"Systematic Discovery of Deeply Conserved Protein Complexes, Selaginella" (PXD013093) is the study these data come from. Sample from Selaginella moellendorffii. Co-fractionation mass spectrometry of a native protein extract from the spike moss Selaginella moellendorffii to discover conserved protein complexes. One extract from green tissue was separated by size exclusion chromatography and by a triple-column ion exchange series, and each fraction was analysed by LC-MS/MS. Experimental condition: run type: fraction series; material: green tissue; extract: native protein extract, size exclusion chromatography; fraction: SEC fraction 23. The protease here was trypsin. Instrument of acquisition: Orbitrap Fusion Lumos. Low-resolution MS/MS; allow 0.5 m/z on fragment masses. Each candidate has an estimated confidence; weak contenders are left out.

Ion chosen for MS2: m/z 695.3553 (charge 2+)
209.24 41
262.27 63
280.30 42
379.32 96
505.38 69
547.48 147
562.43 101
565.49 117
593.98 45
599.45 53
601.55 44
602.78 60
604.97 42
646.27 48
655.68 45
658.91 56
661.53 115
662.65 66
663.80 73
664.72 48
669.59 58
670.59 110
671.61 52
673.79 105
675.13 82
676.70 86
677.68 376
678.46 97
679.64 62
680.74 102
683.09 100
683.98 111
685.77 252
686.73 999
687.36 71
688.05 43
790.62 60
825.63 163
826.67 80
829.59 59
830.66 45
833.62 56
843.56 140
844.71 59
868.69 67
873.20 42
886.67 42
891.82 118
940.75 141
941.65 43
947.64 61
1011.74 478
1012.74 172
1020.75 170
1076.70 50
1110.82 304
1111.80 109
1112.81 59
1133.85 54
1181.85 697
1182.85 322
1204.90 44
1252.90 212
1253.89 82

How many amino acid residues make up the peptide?
Residue count: 13.

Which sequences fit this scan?
#1 HAAVADYDLSSIK | 0.99

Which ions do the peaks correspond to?
- b2, 209.24
- b3-H2O, 262.27
- b3, 280.30
- b4, 379.32
- y5 or b6-H2O, 547.48
- b6, 565.49
- precursor-H2O²⁺, 686.73
- y7, 825.63
- y7 isotope, 826.67
- b8, 843.56
- b8 isotope, 844.71
- y8, 940.75
- y8 isotope, 941.65
- y9, 1011.74
- y9 isotope, 1012.74
- y10, 1110.82
- y10 isotope, 1111.80
- y11, 1181.85
- y11 isotope, 1182.85
- y12, 1252.90
- y12 isotope, 1253.89

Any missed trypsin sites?
None.

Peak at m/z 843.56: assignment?
The peak at m/z 843.56 is the ion b8, which here means the first 8 residues (HAAVADYD), charge 1+.